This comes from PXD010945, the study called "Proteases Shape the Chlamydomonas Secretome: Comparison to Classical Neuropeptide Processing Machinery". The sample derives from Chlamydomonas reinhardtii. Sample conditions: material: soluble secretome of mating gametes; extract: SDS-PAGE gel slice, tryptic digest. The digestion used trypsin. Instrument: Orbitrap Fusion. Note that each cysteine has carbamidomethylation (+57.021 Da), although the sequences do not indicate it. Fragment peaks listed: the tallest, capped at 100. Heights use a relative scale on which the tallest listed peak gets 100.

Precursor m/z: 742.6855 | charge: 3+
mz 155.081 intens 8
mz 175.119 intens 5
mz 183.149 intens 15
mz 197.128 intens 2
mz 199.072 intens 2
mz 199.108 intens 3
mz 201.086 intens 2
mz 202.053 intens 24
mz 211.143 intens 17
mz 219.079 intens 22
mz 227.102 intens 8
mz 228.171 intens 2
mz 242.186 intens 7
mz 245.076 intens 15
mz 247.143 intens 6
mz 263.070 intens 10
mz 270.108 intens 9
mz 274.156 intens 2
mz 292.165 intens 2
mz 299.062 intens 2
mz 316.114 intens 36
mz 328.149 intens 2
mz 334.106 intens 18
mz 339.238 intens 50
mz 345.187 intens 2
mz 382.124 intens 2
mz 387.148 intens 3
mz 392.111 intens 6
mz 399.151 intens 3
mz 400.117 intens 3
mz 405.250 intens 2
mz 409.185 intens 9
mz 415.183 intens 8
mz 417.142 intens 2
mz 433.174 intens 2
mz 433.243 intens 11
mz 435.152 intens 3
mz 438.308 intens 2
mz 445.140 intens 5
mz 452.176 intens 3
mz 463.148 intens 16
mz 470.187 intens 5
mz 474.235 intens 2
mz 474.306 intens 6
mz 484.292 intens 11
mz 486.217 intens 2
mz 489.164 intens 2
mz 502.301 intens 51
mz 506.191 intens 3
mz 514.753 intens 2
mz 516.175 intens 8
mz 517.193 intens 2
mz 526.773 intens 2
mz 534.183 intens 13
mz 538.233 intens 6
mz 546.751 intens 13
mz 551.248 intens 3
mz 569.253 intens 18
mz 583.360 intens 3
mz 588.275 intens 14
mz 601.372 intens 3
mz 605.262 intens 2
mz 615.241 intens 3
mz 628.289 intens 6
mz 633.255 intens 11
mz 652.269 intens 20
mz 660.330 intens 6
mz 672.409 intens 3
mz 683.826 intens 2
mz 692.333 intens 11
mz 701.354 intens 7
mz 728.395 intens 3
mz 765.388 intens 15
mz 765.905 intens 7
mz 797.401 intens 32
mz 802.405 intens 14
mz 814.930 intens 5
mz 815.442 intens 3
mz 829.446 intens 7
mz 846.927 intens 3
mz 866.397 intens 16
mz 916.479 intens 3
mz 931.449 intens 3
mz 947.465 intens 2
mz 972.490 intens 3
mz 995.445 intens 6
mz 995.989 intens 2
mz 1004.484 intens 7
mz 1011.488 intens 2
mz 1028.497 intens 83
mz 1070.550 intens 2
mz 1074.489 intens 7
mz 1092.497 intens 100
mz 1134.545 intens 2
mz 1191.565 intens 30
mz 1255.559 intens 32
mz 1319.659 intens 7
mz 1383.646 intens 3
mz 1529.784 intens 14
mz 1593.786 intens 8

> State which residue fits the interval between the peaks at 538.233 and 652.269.
Between the peaks lies a gap of 114.036, matching asparagine (N), for which the residue mass is 114.043.

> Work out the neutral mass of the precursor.
Take the m/z, subtract 1.00728, multiply what remains by 3, and you get 2225.035 Da.

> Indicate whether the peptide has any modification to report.
Yes, the peptide is modified: oxidation on M2 and oxidation on M18.

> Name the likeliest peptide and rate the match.
AM(ox)DEAVPLKYPETLNESM(ox)R
Confidence: 99%

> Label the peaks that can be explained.
| m/z | ion |
|---|---|
| 155.081 | b2-CH4SO |
| 175.119 | y1 |
| 219.079 | b2 |
| 270.108 | b3-CH4SO |
| 316.114 | int DEA |
| 328.149 | int PET |
| 334.106 | b3 |
| 339.238 | int PLK |
| 345.187 | y3-CH4SO |
| 392.111 | int M(ox)DE |
| 399.151 | b4-CH4SO |
| 405.250 | int LKY |
| 409.185 | y3 |
| 415.183 | int DEAV |
| 435.152 | a4 |
| 438.308 | int VPLK |
| 445.140 | b4-H2O |
| 463.148 | b4 |
| 470.187 | b5-CH4SO |
| 502.301 | int PLKY |
| 506.191 | a5 |
| 514.753 | y9-CH4SO++ |
| 516.175 | b5-H2O |
| 534.183 | b5 |
| 538.233 | y4 |
| 546.751 | y9++ |
| 569.253 | b6-CH4SO |
| 588.275 | y5-CH4SO |
| 605.262 | a6 |
| 615.241 | b6-H2O |
| 628.289 | y10++ |
| 633.255 | b6 |
| 652.269 | y5 |
| 660.330 | y11-CH4SO++ |
| 683.826 | y11-NH3++ |
| 692.333 | y11++ |
| 701.354 | y6-CH4SO |
| 728.395 | int PLKYPE |
| 797.401 | y13++ |
| 802.405 | y7-CH4SO |
| 814.930 | y14-CH4SO++ |
| 846.927 | y14++ |
| 866.397 | y7 |
| 931.449 | y8-CH4SO |
| 972.490 | y17-CH4SO++ |
| 995.445 | y8 |
| 1004.484 | y17++ |
| 1028.497 | y9-CH4SO |
| 1070.550 | b10-CH4SO |
| 1074.489 | y9-H2O |
| 1092.497 | y9 |
| 1134.545 | b10 |
| 1191.565 | y10-CH4SO |
| 1255.559 | y10 |
| 1319.659 | y11-CH4SO |
| 1383.646 | y11 |
| 1529.784 | y13-CH4SO |
| 1593.786 | y13 |

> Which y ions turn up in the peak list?
y1, y3, y4, y5, y7, y8, y9, y10, y11, y13, y14 and y17.